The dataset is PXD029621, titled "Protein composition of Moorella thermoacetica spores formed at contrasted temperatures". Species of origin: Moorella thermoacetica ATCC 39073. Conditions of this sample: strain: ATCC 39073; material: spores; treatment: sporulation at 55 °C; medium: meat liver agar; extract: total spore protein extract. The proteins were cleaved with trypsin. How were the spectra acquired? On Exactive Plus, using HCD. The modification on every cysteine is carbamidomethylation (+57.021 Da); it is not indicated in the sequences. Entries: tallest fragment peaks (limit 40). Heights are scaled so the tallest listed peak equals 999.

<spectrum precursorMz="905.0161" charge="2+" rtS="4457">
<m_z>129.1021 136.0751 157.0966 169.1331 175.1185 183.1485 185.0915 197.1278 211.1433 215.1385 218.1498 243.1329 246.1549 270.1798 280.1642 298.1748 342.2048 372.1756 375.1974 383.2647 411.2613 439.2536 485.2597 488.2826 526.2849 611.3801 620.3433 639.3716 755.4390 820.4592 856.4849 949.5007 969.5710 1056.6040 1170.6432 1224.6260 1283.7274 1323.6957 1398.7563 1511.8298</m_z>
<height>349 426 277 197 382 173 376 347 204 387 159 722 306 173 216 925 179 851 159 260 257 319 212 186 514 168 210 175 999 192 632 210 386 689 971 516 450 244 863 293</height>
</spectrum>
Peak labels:
157.0966 a2
175.1185 y1
183.1485 int(PL-CO)
185.0915 b2
197.1278 int(LT-H2O)
211.1433 int(PL)
215.1385 int(LT)
243.1329 int(IE)
246.1549 y2
270.1798 a3
280.1642 b3-H2O
298.1748 b3
375.1974 y3
383.2647 a4
411.2613 b4
439.2536 int(PLLD)
488.2826 y4
526.2849 b5
639.3716 b6
755.4390 y7
856.4849 y8
969.5710 y9
1056.6040 y10
1170.6432 y11
1283.7274 y12
1398.7563 y13
1511.8298 y14
Shortlist: {"SPLLDLNSLTPAVIEAR": "90%"}
Modified residues: none | Monoisotopic mass: 1808.0044 Da | Error: +7.3 ppm | Neutral mass: 1808.018 Da | Residues the ladder does not order: S1-P2, P11-V13